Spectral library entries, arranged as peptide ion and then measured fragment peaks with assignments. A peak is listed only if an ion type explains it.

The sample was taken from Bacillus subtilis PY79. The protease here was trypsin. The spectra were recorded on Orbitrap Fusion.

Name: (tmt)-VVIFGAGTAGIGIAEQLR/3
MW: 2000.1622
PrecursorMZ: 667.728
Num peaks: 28
120.081 21 imm F
143.118 10 GI-28 internal
171.113 6 GI internal
175.120 13 y1
212.104 7 AGT-18 internal
230.114 8 AGT internal
230.171 32 tag ion
329.240 13 b1
416.263 11 y3
428.309 30 b2
541.393 59 b3
545.307 11 y4
616.344 35 y5
688.462 41 b4
729.428 18 y6
745.484 100 b5
769.426 5 y7-17
786.450 99 y7
816.521 45 b6
873.543 29 b7
899.533 15 y8
956.559 69 y9
956.581 14 b8-18
974.588 17 b8
1027.597 19 y10
1027.624 11 b9-18
1084.640 12 b10-18
1102.648 24 b10
Reliability: 0.99

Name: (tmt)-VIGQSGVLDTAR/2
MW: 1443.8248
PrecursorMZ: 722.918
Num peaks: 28
175.119 26 y1
229.131 5 y2-17
230.171 97 tag ion
246.157 6 y2
301.244 38 a1
329.240 45 b1
330.178 5 y3-17
347.205 59 y3
442.324 15 b2
445.206 5 y4-17
462.232 7 y4
499.346 9 b3
599.411 4 a4
627.403 12 b4
713.917 5 p-18^2
714.433 5 b5
731.406 5 y7
771.459 38 b6
818.439 9 y8
842.533 12 a7
870.527 25 b7
929.474 5 y9-17
946.500 5 y9
983.615 5 b8
1003.519 38 y10
1098.635 23 b9
1116.604 51 y11
1444.836 100 p
Reliability: 0.99

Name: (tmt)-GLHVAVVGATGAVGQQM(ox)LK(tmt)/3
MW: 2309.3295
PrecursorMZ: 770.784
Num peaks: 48
110.071 2 imm H
212.104 2 GAT-18 internal
230.114 3 GAT internal
230.171 8 tag ion
287.136 1 GATG internal
314.147 1 GQQ internal
372.282 2 a2
376.277 19 y1
400.277 6 b2
489.362 15 y2
509.342 7 a3
537.337 45 b3
572.399 12 y3-64
608.411 5 a4
636.404 48 b4
679.448 4 a5
700.458 9 y4-64
707.443 100 b5
746.443 3 y4-18
747.431 2 y4-17
764.457 6 y4
778.517 18 a6
806.512 56 b6
828.517 4 y5-64
877.585 5 a7
885.539 25 y6-64
892.517 2 y5
905.580 20 b7
932.513 3 y6-17
949.537 10 y6
962.602 33 b8
984.607 7 y7-64
1005.643 3 a9
1033.638 12 b9
1048.605 2 y7
1055.644 2 y8-64
1112.666 6 y9-64
1116.676 14 b10-18
1119.648 1 y8
1134.688 4 b10
1173.702 13 b11-18
1176.665 2 y9
1191.706 8 b11
1213.713 3 y10-64
1234.749 1 a12
1244.734 1 b12-18
1262.745 7 b12
1341.772 3 y12-64
Reliability: 0.99